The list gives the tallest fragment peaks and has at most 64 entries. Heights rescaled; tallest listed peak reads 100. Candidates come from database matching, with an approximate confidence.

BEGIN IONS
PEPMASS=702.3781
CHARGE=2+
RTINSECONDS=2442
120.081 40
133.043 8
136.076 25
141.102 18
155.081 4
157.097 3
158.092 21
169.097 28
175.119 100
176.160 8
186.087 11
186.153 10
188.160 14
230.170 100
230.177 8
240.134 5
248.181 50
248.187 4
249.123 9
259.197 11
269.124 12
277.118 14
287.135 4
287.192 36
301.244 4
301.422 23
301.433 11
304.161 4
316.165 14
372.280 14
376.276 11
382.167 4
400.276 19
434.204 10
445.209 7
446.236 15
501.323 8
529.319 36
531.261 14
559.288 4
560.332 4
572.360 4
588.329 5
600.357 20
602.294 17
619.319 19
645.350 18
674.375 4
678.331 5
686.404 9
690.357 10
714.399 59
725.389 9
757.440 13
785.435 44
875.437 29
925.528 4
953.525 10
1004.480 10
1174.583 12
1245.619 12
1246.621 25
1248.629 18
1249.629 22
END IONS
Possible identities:
1. (+229.16)-GLEANAPAFER (0.99)
Modified residues: a TMT 6/10/11-plex tag on the N-terminus
Monoisotopic mass: 1402.7408 Da
Error: +0.6 ppm
Species: Mus musculus
Neutral mass: 1402.742 Da
Order taken from the database: P7-A8
Peaks accounted for: Imm-F at 120.081, internal AP-CO at 141.102, y1-NH3 at 158.092, internal AP at 169.097, y1 at 175.119, internal AN at 186.087, intact tag at 230.170, internal APA at 240.134, internal FE-CO at 249.123, a1 at 259.197, internal FE at 277.118, y2-NH3 at 287.135, b1 at 287.192, y2 at 304.161, internal PAF at 316.165, a2 at 372.280, b2 at 400.276, y3-NH3 at 434.204, internal PAFE at 445.209, a3 at 501.323, b3 at 529.319, y10²⁺ at 559.288, a4 at 572.360, b4 at 600.357, y5-NH3 at 602.294, y5 at 619.319, a5 at 686.404, y6 at 690.357, b5 at 714.399, a6 at 757.440, b6 at 785.435, y8 at 875.437, a8 at 925.528, b8 at 953.525, y9 at 1004.480

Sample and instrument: The sample was taken from Mus musculus. Hippocampus extracted with RIPA; insoluble pellet in 8 M urea/2% SDS, in-gel digestion, TMT labeling, basic pH RP-HPLC into 80 fractions, 2.5 h C18 nanoLC gradient, Q Exactive HF data-dependent MS/MS. Proteins were subjected to digestion with trypsin. How were the spectra acquired? On Q Exactive HF, using HCD.